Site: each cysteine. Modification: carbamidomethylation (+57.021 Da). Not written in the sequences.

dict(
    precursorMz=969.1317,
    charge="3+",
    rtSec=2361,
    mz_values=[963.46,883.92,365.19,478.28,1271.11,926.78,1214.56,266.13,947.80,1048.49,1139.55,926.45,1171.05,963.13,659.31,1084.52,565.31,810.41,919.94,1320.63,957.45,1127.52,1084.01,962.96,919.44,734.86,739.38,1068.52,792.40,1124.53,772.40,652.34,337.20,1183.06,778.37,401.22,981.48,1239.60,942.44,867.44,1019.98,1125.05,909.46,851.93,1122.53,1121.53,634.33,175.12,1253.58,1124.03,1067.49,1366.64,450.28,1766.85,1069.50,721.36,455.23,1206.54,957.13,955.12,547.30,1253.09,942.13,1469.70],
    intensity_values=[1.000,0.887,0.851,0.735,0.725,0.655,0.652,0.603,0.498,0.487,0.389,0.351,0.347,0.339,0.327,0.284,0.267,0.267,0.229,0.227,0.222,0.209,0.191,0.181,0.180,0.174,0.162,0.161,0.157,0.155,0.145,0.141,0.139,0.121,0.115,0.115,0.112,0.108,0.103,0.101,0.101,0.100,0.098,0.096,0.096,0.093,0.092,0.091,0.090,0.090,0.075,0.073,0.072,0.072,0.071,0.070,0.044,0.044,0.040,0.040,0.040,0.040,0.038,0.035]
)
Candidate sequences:
* AGHVLSSSAGNSAPNSPM(+15.99)AMLHIGSNPER (confidence 50%)
* AGHVLSSSAGNSAPNSPMAM(+15.99)LHIGSNPER (confidence 50%)
The doubt is over which residue is modified.
Source protein: Transcription factor EB (TFEB, P19484)
Protein positions: 127-155
Species: Homo sapiens
What each peak is (best match):
175.12 → y1
266.13 → b3
337.20 → a4
365.19 → b4
401.22 → y3
450.28 → a5
455.23 → y8(2+)
478.28 → b5
547.30 → b6-H2O
565.31 → b6
634.33 → b7-H2O
652.34 → b7
659.31 → y6
721.36 → b8-H2O
734.86 → y13(2+)
739.38 → b8
772.40 → y7
778.37 → y14(2+)
792.40 → b9-H2O
810.41 → b9
851.93 → y16-CH4SO(2+)
867.44 → b10
883.92 → y16(2+)
909.46 → y8
919.44 → y17(2+)
919.94 → y17(2+) iso1
926.45 → y27(3+)
926.78 → y27(3+) iso1
947.80 → precursor-CH4SO(3+)
962.96 → y18(2+)
963.13 → precursor-H2O(3+)
963.46 → precursor-NH3(3+)
981.48 → b11
1019.98 → y19(2+)
1048.49 → y20(2+)
1067.49 → b22(2+)
1068.52 → b12
1084.01 → y21(2+)
1084.52 → y21(2+) iso1
1121.53 → b13-H2O
1122.53 → b13-NH3
1124.03 → b23(2+)
1124.53 → b23(2+) iso1
1127.52 → y22(2+)
1139.55 → b13
1171.05 → y23(2+)
1214.56 → y24(2+)
1253.09 → b26(2+)
1253.58 → b26(2+) iso1
1271.11 → y25(2+)
1320.63 → y26(2+)
1766.85 → y16

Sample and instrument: The sample is from Homo sapiens. The protein sample was treated with trypsin for digestion. Frag. method: HCD.